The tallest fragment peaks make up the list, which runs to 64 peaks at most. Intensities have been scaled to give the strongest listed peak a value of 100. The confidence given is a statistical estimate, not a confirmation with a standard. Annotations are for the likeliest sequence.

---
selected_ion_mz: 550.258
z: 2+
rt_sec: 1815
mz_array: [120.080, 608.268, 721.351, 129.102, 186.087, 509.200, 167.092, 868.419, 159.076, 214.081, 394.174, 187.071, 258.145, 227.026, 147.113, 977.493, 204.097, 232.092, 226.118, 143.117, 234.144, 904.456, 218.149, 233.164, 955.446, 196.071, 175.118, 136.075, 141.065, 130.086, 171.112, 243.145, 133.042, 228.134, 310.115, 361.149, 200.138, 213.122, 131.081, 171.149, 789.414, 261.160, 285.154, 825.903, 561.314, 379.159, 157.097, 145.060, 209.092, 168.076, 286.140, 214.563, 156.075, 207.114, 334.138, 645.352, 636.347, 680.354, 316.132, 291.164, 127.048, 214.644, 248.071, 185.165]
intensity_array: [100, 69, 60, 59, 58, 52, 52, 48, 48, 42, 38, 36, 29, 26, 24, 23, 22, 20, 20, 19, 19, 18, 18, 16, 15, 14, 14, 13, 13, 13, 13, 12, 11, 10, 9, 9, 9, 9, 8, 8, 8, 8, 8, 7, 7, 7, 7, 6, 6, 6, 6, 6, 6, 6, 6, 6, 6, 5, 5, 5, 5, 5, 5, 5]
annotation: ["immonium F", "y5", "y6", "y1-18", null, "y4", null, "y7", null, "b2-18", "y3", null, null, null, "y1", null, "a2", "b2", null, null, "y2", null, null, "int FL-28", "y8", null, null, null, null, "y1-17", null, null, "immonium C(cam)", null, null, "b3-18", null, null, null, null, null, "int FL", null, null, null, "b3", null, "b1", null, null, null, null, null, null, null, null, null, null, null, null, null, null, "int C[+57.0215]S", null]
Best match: [+57.0215]-SSFLVDC[+57.0215]SK 0.85
Modified residues: carbamidomethylation on the N-terminus and carbamidomethylation on C7
Elemental formula: C46H74N12O17S
Calculated monoisotopic mass: 1098.5016 Da
Backbone bonds with an ion: 8 of 8
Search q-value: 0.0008
Protein's organism: Homo sapiens

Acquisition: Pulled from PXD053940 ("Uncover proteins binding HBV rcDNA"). Species sampled: Homo sapiens. Cleavage enzyme: trypsin. The instrument was Orbitrap Exploris 480, and the fragmentation method was HCD.